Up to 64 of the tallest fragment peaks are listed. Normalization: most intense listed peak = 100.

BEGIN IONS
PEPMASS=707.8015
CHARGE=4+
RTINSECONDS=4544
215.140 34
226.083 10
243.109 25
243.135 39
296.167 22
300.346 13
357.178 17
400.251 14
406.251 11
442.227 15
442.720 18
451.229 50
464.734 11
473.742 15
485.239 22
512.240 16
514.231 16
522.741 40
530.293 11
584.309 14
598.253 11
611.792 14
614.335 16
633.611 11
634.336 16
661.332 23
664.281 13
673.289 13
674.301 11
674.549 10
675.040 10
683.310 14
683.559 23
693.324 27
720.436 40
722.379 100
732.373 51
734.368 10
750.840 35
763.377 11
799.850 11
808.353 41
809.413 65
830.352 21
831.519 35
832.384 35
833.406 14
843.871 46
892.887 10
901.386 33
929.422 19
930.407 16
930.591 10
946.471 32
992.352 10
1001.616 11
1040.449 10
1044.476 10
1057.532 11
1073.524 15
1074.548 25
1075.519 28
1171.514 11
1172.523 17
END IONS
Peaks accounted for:
y2	296.167
y4	512.240
y6	722.379
y7	809.413
y8	946.471
y8++	473.742
y9	1075.519
y10++	611.792
y11++	693.324
y12++	750.840
y13++	808.353
y14++	843.871
y15++	901.386
y16+++	633.611
b6	634.336
b7	763.377
y8-H2O++	464.734
b4-NH3	400.251
b10-H3PO4	1044.476
b10-H3PO4++	522.741
b13-H3PO4++	673.289
precursor-H3PO4++++	683.310
precursor-H3PO4++++ isotope	683.559
Rank 1: K(+4)GLNGC(cam)ES(ph)PDADDYFEHSPLSEDR(+6) 0.99
Calculated monoisotopic mass: 2827.1678 Da; Precursor mass error: +3.2 ppm; Explained intensity: 45%; Bond coverage: 15 of 23; Taxon: Homo sapiens; Order not fixed by the main ion series: K1-C6, P19-L20, S21-E22, D23-R24

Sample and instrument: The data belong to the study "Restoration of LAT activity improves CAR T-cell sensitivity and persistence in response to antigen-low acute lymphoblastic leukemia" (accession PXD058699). Sample organism: Homo sapiens. The sample: strain: Jurkat (CD22BBz CAR clone) co-incubated with NALM6; material: cells; time: 15 min co-incubation; extract: phosphopeptides (TiO2 and Fe-NTA enrichment); fraction: high pH fraction 11. Peptides were generated by digestion with trypsin. For these measurements the instrument was Q Exactive HF-X and fragmentation was done by HCD.